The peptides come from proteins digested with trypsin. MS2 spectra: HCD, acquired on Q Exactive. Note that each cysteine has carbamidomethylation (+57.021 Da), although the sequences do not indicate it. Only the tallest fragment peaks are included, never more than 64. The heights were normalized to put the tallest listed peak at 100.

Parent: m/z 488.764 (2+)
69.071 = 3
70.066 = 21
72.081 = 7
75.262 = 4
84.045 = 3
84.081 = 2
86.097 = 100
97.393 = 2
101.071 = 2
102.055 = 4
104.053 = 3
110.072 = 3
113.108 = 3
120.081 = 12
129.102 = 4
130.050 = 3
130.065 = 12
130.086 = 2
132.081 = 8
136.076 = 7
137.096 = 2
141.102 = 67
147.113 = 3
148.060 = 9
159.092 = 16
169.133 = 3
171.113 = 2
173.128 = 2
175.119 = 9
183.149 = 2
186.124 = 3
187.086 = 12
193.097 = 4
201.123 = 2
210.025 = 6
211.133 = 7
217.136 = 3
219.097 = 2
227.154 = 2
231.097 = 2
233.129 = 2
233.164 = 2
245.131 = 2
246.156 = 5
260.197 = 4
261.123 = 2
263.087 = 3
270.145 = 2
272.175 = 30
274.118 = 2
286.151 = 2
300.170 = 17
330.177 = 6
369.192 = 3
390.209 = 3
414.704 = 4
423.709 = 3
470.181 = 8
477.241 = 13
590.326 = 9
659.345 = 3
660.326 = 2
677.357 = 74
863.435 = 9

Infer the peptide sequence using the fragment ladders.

Precursor at m/z 488.764 and 2+, hence neutral mass 975.513 Da.

Starting from water plus a proton (19.018), the y series reads from the C-terminus:
y1 175.119: +156.101 = R
y3 390.209: +215.090 = tentatively N + T, or Q + S, order unknown
y4 477.241: +87.032 = S
y5 590.326: +113.085 = L/I
y6 677.357: +87.031 = S
y7 863.435: +186.078 = W
Interval from the last y ion to the full peptide (MH+): 113.09 = L/I

What the steps support is LWSLS<gap 215.090>R; they leave the rest open. L is written for L/I.

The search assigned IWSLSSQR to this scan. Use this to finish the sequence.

Gap 215.090 -> SQ (215.091)
The whole peptide comes to 975.514 Da, against 975.513 measured.

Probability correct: 99%
Annotated peaks: y(1) (175.119), y(3) (390.209), y(4) (477.241), y(5) (590.326), y(6) (677.357), y(7) (863.435), b(2) (300.170), y(2)-17 (286.151), y(6)-18 (659.345), y(6)-17 (660.326), y(6)-18^2+ (330.177), y(7)-17^2+ (423.709), b(3)-18 (369.192), a(2) (272.175), internal SL-28 (173.128), internal SL (201.123), internal WS (274.118), Q-17 immonium (84.045), L/I immonium (86.097), Q immonium (101.071), W immonium (159.092)